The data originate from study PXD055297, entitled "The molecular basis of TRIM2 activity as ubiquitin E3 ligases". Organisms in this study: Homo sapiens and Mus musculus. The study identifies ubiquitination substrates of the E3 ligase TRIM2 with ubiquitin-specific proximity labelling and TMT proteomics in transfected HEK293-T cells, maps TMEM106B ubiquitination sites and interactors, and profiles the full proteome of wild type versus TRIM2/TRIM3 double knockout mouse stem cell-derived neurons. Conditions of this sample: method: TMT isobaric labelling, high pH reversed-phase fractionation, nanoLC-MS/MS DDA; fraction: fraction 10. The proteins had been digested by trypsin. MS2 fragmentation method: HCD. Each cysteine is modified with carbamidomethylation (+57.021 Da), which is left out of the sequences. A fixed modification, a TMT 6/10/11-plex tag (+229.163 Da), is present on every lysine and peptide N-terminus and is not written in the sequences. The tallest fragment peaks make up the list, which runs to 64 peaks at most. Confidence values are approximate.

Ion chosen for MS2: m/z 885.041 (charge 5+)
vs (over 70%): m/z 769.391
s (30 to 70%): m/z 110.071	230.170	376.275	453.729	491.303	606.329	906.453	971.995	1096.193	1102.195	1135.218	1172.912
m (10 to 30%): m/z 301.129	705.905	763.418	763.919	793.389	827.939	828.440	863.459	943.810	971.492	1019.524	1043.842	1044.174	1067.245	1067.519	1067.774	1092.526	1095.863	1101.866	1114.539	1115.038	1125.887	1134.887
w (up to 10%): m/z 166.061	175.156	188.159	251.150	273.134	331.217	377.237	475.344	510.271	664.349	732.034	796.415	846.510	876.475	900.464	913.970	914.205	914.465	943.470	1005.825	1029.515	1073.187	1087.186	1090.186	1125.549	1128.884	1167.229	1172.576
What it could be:
- FGTEELFKDEATDGGGDNKEGEDSSVIHYDDK (very strong)
Chemical formula: C180[13C]16H298N42[15N]4O69
Intensity explained: 77%
Bond coverage: 19 of 31
Neutral mass: 4420.169 Da
Interpreted peaks: 376.275 is y1 | 491.303 is y2 | 606.329 is y3 | 769.391 is y4 | 906.453 is y5 | 453.729 is y5^2 | 1019.524 is y6 | 510.271 is y6^2 | 732.034 is y15^3 | 377.237 is b1 | 664.349 is b4 | 793.389 is b5 | 705.905 is b8^2 | 763.418 is b9^2 | 827.939 is b10^2 | 863.459 is b11^2 | 971.492 is b13^2 | 1114.539 is b17^2 | 900.464 is b19^3 | 943.470 is b20^3 | 1043.842 is b23^3 | 1101.866 is b25^3 | 1134.887 is b26^3 | 1172.576 is b27^3 | 251.150 is int(IH) | 273.134 is int(HY-28) | 301.129 is int(HY) | 110.071 is immonium H | 230.170 is tag ion | 763.919 is b9^2 M+1 | 828.440 is b10^2 M+1 | 943.810 is b20^3 M+1 | 971.995 is b13^2 M+1 | 1044.174 is b23^3 M+1 | 1102.195 is b25^3 M+1 | 1115.038 is b17^2 M+1 | 1135.218 is b26^3 M+1